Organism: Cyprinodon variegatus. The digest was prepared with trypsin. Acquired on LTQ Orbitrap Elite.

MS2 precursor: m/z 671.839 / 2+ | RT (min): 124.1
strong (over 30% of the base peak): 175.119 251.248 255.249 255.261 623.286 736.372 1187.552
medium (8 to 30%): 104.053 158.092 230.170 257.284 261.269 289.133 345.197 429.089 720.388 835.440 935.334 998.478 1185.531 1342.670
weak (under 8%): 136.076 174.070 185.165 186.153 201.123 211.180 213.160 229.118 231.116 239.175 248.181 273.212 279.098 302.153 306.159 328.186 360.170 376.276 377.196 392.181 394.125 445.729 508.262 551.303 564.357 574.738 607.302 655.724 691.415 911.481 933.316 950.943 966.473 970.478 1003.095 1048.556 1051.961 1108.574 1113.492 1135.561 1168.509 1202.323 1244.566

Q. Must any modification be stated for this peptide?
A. Yes. Reportable: a TMT 6/10/11-plex tag on the N-terminus.

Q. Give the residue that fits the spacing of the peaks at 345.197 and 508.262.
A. The observed gap, 163.065, agrees with the residue mass of tyrosine (Y), 163.063.

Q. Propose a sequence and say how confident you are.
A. [TMT6plex]-DYDIVMAMR (secure)

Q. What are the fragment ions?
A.
175.119,y1
306.159,y2
377.196,y3
607.302,y5
720.388,y6
998.478,y8
345.197,b1
508.262,b2
623.286,b3
736.372,b4
835.440,b5
966.473,b6
158.092,y1-NH3
289.133,y2-NH3
360.170,y3-NH3
1342.670,parent
185.165,internal IV-CO
201.123,internal DI-CO
213.160,internal IV
229.118,internal DI
231.116,internal VM
279.098,internal YD
302.153,internal VMA
328.186,internal DIV
392.181,internal YDI
104.053,M immonium
136.076,Y immonium
230.170,cleaved tag

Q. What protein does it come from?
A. Fatty acid synthase (A0A3Q2DDZ3), residues 191 to 199.

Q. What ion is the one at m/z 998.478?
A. m/z 998.478 is assigned as y8, that is, the last 8 residues (YDIVMAMR), charge 1+.

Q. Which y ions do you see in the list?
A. y1, y2, y3, y5, y6 and y8.